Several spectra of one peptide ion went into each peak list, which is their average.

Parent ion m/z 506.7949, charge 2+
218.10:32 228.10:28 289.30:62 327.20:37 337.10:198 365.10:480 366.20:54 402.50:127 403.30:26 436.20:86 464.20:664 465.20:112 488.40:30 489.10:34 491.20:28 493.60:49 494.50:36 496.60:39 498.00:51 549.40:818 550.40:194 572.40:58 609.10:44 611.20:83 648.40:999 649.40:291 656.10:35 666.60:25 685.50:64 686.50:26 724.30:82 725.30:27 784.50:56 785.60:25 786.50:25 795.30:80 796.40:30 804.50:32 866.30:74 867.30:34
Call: Q(-17.03)PGVVFIAAK, 0.99
PTMs: cyclisation to pyroglutamate on Q1
Elemental formula: C49H77N11O12
Share of listed intensity explained: 86%
Organism: Rattus norvegicus
Order not fixed by the main ion series: Q1-P2, G3-V4
Annotated peaks:
| m/z | ion |
|---|---|
| 218.10 | y2 |
| 289.30 | y3 |
| 337.10 | a4 |
| 365.10 | b4 |
| 366.20 | b4 iso1 |
| 402.50 | y4 or y8^2 |
| 436.20 | a5 |
| 464.20 | b5 |
| 465.20 | b5 iso1 |
| 549.40 | y5 |
| 550.40 | y5 iso1 |
| 611.20 | b6 |
| 648.40 | y6 |
| 649.40 | y6 iso1 |
| 724.30 | b7 |
| 725.30 | b7 iso1 |
| 795.30 | b8 |
| 796.40 | b8 iso1 |
| 804.50 | y8 |
| 866.30 | b9 |
| 867.30 | b9 iso1 |

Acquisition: This sample is of Rattus norvegicus origin. Fragmented using CID. Fragment m/z values are accurate only to about 0.5.